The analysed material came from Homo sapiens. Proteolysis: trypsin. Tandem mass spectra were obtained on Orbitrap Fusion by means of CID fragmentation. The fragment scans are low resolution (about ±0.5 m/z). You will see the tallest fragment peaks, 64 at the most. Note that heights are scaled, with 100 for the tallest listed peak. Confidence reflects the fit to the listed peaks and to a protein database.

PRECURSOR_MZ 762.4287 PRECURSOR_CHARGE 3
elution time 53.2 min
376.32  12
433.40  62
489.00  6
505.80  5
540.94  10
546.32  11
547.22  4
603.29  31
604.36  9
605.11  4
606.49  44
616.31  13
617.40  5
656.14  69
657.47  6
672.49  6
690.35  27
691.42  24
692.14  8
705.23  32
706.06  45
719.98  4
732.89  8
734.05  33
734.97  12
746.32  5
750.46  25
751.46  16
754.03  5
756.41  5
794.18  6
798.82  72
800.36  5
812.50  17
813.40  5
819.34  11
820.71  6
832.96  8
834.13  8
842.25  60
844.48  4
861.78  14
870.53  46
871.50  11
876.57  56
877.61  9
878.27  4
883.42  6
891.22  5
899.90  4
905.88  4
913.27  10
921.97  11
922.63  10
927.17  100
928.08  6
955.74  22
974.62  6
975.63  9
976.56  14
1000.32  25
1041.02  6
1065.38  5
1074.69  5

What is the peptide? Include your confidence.
(tmt)-RGFEFTLMVVGESGLGK(tmt)
Estimated confidence: 99%
Close rivals: -

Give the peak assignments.
376.32 y1; 433.40 y2; 546.32 y3; 690.35 y5; 819.34 y6; 876.57 y7; 975.63 y8; 1074.69 y9; 921.97 y15^2; 540.94 b7^2; 606.49 b8^2; 656.14 b9^2; 705.23 b10^2; 734.05 b11^2; 798.82 b12^2; 842.25 b13^2; 870.53 b14^2; 927.17 b15^2; 955.74 b16^2; 672.49 y5-H2O; 913.27 y15-H2O^2; 603.29 y4 or y10^2; 547.22 y3+i; 877.61 y7+i

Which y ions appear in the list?
y1, y2, y3, y5, y6, y7, y8, y9 and y15.

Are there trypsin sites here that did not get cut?
The missed-cleavage count is 1, with no cut after R1.

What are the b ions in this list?
b7, b8, b9, b10, b11, b12, b13, b14, b15 and b16.

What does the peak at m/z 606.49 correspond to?
m/z 606.49: b8^2, the first 8 residues (RGFEFTLM), charge 2+.